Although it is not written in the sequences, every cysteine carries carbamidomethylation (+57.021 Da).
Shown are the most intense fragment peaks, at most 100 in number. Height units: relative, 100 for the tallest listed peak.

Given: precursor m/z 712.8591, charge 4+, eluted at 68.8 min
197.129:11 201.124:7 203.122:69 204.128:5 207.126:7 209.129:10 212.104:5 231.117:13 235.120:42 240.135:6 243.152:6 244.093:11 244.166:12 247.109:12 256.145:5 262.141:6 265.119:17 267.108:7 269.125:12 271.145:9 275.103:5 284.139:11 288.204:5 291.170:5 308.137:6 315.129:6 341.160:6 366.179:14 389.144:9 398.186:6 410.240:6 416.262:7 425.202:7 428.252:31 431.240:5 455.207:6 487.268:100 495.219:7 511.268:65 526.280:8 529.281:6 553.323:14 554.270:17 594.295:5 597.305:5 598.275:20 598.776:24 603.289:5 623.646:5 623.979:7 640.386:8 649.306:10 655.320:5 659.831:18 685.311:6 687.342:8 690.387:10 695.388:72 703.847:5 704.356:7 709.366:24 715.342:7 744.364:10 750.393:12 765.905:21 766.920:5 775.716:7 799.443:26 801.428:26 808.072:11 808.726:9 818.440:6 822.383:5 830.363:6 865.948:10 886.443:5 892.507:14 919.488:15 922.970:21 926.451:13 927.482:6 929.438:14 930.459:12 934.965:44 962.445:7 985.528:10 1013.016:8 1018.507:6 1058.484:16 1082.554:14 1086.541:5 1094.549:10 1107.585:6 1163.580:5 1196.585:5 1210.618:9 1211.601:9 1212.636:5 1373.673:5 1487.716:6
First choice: VMPVPHYGVPGNINYQYTQHHQIR, probability 99%
PTMs: none
Formula: C129H190N38O34S
Precursor neutral mass: 2847.407 Da
Residues whose order the peaks leave open: V1-M2, P3-V4, G8-V9, G11-I13, I23-R24
Labelled peaks:
203.122,a2+
231.117,b2+
269.125,int PGN
288.204,y2+
398.186,int PHY
416.262,y3+
431.240,int PVPH
455.207,int PHYG
553.323,y4+
597.305,y9-NH3++
623.646,y15+++
623.979,y15+++ iso1
687.342,y10++
690.387,y5+
744.364,y11++
775.716,y19+++
808.072,y20+++
818.440,y6+
886.443,y14++
919.488,y7+
926.451,y15-NH3++
934.965,y15++
1013.016,y17++
1082.554,y8+
1094.549,y18++
1210.618,y9+
1211.601,y20++
1373.673,y10+
1487.716,y11+
Likely interfering peptide: DIHEVDYFTER (2+, m/z 712.33): b3+ 366.179, b4+ 495.219, b5+ 594.295, y5+ 715.342, y7+ 929.438, y8+ 1058.484

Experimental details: Material from Bombyx mori was analysed. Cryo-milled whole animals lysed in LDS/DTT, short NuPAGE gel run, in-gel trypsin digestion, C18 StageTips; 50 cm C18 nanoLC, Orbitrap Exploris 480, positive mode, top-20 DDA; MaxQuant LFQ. The sample: material: whole animal; time: pupa, day 3 post-pupation; stage: pupa. Proteolytic enzyme: trypsin. Fragment spectra were generated by HCD and measured on Orbitrap Exploris 480.